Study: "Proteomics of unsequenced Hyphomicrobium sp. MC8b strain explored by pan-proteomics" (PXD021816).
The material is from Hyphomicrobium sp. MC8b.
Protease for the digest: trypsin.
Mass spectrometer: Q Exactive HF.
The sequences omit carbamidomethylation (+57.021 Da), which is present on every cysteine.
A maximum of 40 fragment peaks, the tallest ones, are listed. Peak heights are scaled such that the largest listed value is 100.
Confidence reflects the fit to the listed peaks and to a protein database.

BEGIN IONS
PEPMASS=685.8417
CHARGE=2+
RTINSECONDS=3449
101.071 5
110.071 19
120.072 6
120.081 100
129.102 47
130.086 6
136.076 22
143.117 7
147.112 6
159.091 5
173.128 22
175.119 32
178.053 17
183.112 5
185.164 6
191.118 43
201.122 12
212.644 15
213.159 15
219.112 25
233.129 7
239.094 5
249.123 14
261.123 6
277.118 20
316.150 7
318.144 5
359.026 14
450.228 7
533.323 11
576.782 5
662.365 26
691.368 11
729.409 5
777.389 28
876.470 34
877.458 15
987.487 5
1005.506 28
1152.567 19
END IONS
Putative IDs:
1. AFFEVDEVKMR: 0.99
Mods: none; Elemental formula: C62H95N15O18S; Calculated monoisotopic mass: 1369.6700 Da; Mass error: -0.9 ppm; Matched intensity: 57%; Backbone bonds with an ion: 7 of 10
Assignments: 120.081 [imm F] | 175.119 [y1] | 191.118 [a2] | 219.112 [b2] | 249.123 [int FE-CO] | 277.118 [int FE] | 533.323 [y4] | 576.782 [y9²⁺] | 662.365 [y5] | 777.389 [y6] | 876.470 [y7] | 987.487 [y8-H2O] | 1005.506 [y8] | 1152.567 [y9]